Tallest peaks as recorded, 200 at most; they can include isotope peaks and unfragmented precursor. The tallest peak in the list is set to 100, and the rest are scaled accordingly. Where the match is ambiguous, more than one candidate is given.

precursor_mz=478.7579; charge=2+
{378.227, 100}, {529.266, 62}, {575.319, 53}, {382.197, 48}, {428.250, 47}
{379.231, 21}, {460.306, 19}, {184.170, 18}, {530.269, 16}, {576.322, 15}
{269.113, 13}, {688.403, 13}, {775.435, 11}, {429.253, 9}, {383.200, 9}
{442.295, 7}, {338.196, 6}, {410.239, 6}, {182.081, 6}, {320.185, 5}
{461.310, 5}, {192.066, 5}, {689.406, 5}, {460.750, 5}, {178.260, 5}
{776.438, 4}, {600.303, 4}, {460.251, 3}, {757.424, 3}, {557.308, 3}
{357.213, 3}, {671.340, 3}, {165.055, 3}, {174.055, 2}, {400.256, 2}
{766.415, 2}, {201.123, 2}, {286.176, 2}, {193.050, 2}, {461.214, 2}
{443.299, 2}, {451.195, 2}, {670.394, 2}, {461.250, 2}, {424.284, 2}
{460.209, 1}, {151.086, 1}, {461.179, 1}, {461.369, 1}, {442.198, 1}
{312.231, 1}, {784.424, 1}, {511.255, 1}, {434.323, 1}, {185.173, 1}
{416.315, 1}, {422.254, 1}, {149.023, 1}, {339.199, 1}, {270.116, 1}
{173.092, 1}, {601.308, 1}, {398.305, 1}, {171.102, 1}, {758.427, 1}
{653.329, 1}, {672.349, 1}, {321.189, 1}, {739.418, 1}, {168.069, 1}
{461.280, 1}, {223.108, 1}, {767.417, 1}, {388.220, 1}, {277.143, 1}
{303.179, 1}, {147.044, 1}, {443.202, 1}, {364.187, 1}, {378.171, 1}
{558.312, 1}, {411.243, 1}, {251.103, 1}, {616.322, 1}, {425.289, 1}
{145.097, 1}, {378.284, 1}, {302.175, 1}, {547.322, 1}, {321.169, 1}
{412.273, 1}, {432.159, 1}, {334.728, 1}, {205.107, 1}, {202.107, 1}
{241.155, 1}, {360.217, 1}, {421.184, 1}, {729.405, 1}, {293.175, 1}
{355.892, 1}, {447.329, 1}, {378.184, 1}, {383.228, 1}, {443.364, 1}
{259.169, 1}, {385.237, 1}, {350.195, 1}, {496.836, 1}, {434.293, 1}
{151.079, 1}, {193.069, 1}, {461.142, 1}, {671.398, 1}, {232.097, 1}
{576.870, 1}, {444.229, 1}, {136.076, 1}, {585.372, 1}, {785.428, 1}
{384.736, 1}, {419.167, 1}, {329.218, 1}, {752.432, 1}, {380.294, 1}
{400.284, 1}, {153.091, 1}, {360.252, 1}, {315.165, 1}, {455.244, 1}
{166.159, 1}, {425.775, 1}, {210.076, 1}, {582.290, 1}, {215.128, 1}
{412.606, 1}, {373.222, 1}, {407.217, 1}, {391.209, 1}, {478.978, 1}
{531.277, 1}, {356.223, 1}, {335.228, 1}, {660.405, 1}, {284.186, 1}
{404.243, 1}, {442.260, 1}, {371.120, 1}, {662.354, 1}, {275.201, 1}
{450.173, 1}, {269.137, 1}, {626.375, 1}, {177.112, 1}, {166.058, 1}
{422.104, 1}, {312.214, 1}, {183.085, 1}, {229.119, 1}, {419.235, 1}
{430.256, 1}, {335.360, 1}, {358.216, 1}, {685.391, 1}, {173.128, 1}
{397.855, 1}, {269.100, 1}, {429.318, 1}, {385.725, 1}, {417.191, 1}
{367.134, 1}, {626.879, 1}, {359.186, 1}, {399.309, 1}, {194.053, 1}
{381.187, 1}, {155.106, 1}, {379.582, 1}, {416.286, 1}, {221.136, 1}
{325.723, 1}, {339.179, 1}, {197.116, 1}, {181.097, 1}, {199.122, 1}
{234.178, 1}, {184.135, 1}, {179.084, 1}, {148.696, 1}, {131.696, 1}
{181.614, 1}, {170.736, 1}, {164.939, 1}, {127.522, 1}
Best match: TALAAFLSY (99%)
Elemental formula: C46H69N9O13
Calculated monoisotopic mass: 955.5015 Da
Precursor error: -0.2 ppm
Share of listed intensity explained: 57%
Cleavages seen: 7 of 8
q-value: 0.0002
Measured neutral mass: 955.501 Da
Residues whose order the peaks leave open: T1-A2
What each peak is:
529.266	y4
575.319	b6
382.197	y3
428.250	b5
530.269	y4 isotope
576.322	b6 isotope
269.113	y2
688.403	b7
775.435	b8
429.253	b5 isotope
383.200	y3 isotope
410.239	b5-H2O
182.081	y1
689.406	b7 isotope
776.438	b8 isotope
600.303	y5
757.424	b8-H2O
557.308	b6-H2O
357.213	b4
671.340	y6
400.256	a5
766.415	y7-H2O
201.123	LS internal
286.176	b3
670.394	b7-H2O
784.424	y7
511.255	y4-H2O
270.116	y2 isotope
173.092	b2
601.308	y5 isotope
758.427	b8-H2O isotope
653.329	y6-H2O
672.349	y6 isotope
767.417	y7-H2O isotope
364.187	y3-H2O
558.312	b6-H2O isotope
411.243	b5-H2O isotope
251.103	y2-H2O
145.097	a2
547.322	a6
671.398	b7-H2O isotope
136.076	imm(Y)
785.428	y7 isotope
329.218	a4
582.290	y5-H2O
660.405	a7
183.085	y1 isotope
430.256	b5 2nd isotope
358.216	b4 isotope
173.128	LS-CO internal

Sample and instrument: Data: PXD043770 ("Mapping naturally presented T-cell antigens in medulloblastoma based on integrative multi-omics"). organism=Homo sapiens. Conditions of this sample: material: brain tumor tissue; clinical group: medulloblastoma; extract: HLA class I immunoprecipitation (W6/32). These peptides were analyzed without prior protease digestion. Fragmentation was carried out by CID, with Orbitrap Fusion Lumos as the instrument.